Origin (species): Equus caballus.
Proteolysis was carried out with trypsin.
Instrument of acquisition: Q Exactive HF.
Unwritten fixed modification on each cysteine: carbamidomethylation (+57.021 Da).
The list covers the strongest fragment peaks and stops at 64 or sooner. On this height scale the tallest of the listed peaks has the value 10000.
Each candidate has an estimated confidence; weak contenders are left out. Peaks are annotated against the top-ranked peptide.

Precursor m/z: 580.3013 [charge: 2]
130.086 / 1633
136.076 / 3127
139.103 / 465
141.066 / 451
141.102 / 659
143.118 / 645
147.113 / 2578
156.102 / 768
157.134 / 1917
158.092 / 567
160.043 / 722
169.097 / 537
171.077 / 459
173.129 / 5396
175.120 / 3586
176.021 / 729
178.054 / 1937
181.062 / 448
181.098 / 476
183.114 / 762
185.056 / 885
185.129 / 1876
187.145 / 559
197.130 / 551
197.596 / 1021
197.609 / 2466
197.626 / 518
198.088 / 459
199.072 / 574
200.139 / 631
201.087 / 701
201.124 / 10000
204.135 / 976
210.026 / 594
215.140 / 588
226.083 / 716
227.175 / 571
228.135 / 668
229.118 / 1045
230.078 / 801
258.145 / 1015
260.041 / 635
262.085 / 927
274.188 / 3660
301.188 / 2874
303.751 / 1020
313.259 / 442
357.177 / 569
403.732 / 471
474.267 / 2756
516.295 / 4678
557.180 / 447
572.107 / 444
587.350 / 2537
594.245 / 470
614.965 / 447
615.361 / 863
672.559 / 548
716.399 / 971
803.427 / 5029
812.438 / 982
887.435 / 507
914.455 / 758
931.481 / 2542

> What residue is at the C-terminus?
Arginine, symbol R.

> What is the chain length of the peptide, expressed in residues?
10 amino acid residues.

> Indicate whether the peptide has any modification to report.
Modifications to report: none.

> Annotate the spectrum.
201.124 -> a2, 803.427 -> y7, 274.188 -> y2, 175.120 -> y1, 474.267 -> y4, 931.481 -> y8, 587.350 -> y5, 229.118 -> b2, 716.399 -> y6, 914.455 -> y8-NH3, 357.177 -> b3, 158.092 -> y1-NH3

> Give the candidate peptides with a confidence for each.
- DIQSELAEVR (prob. 99%)

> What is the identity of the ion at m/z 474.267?
What appears at m/z 474.267 is y4, namely the last 4 residues (AEVR), charge 1+.